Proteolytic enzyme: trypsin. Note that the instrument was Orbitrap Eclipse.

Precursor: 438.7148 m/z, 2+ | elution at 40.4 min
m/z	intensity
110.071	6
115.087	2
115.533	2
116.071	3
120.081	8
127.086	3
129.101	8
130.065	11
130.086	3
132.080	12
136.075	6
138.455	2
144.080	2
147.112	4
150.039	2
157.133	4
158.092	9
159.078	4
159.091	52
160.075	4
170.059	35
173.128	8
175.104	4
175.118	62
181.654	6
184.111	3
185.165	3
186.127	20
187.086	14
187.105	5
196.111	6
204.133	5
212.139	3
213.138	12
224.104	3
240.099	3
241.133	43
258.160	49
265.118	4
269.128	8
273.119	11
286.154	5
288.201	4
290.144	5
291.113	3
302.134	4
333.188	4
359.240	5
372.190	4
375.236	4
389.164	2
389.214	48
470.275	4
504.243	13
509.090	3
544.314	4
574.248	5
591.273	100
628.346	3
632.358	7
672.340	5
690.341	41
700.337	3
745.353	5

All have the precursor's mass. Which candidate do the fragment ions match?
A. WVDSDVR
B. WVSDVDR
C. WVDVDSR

It's B: WVSDVDR. Looking at matched b and y ions, we get 5 for A, 7 for B and 4 for C.

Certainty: 0.99
Fragment annotation: 175.118 is y1; 290.144 is y2; 389.214 is y3; 504.243 is y4; 591.273 is y5; 690.341 is y6; 286.154 is b2; 158.092 is y1-17; 273.119 is y2-17; 372.190 is y3-17; 574.248 is y5-17; 258.160 is a2; 302.134 is int VSD; 159.091 is Imm-W